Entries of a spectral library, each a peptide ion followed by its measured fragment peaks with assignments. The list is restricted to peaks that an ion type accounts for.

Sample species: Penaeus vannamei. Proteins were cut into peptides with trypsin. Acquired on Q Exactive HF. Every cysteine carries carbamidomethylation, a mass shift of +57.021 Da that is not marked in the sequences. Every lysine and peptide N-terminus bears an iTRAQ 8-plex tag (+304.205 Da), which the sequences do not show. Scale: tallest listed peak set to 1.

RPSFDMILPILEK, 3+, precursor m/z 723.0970
104.053;0.08 <M immonium>
183.149;0.45 <internal-LP-CO>
211.144;0.36 <internal-LP>
305.210;0.14 <cleaved tag>
324.228;0.10 <internal-ILP>
451.317;0.52 <y1>
452.294;0.17 <y5++>
454.250;0.79 <b5++>
519.770;1.00 <b6++>
576.313;0.62 <b7++>
580.359;0.31 <y2>
632.856;0.23 <b8++>
681.381;0.08 <b9++>
693.444;0.52 <y3>
806.527;0.13 <y4>
903.581;0.59 <y5>
907.494;0.30 <b5>
1038.534;0.46 <b6>
1123.620;0.17 <a7>
1151.619;0.29 <b7>
1236.705;0.21 <a8>
1264.703;0.23 <b8>
Estimated confidence: near certain, 99%

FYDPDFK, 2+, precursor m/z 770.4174
136.076;0.34 <Y immonium>
424.283;0.20 <a1>
451.316;0.57 <y1>
598.383;0.48 <y2>
615.341;0.17 <b2>
730.368;1.00 <b3>
810.462;0.75 <y4>
942.450;0.13 <b5>
Estimated confidence: near certain, 98%

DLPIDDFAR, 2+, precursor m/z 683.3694
158.094;0.07 <y1-NH3>
175.119;0.47 <y1>
326.171;0.18 <internal-PID>
393.225;0.52 <y3>
420.238;1.00 <b1>
441.198;0.10 <internal-PIDD>
505.331;0.09 <a2>
508.253;0.40 <y4>
533.322;0.32 <b2>
833.418;0.32 <y7>
858.487;0.08 <b5>
946.500;0.47 <y8>
973.515;0.13 <b6>
Estimated confidence: near certain, 98%